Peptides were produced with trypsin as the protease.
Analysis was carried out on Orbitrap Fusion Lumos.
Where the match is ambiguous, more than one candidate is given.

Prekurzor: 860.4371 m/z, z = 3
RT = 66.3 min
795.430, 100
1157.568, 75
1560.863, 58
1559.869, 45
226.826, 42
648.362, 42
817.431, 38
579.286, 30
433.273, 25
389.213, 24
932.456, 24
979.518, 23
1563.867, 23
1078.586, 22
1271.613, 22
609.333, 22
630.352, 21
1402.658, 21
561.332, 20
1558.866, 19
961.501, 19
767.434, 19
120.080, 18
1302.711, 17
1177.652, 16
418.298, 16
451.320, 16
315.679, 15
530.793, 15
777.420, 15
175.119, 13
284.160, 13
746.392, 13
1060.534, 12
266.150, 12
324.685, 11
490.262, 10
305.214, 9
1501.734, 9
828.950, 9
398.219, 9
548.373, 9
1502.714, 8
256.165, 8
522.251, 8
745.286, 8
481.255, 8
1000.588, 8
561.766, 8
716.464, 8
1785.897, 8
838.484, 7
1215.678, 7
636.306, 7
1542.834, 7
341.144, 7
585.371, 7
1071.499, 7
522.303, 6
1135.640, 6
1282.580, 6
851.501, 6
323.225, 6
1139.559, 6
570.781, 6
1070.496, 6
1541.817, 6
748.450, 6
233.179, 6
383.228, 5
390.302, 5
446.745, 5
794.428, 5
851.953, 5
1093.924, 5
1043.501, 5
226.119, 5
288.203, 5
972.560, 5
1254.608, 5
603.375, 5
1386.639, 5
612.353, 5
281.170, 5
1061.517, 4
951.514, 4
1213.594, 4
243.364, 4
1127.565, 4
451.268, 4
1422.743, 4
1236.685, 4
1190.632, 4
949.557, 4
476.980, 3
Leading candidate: (tmtpro)-QQSFPSVVMNPQDAHSAYIR [firm, 99%]
Modified residues: a TMTpro tag on the N-terminus | Molecular formula: C107[13C]7H176N30[15N]2O34S | Calculated mass: 2578.2923 Da | Precursor error: -1.1 ppm | Backbone bonds with an ion: 17 of 19 | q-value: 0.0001 | Stretches of unproven order: P5-S6, P11-Q12
Annotation: imm. F (120.080); y1 (175.119); PQ internal (226.119); PSV-H2O internal (266.150); PSV internal (284.160); y2 (288.203); cleaved tag (305.214); PQD internal (341.144); PSVV internal (383.228); b1 (433.273); y3 (451.268); y9-NH3²⁺ (522.251); y4 (522.303); b2 (561.332); y10-NH3²⁺ (570.781); y10²⁺ (579.286); y5 (609.333); b3-H2O (630.352); y11²⁺ (636.306); b3 (648.362); y6 (746.392); a4 (767.434); b4-H2O (777.420); b4 (795.430); y7 (817.431); y8 (932.456); b6-H2O (961.501); b6 (979.518); b7 (1078.586); y10-H2O (1139.559); y10 (1157.568); b8 (1177.652); y11 (1271.613); y12 (1402.658); b10 (1422.743); y13 (1501.734)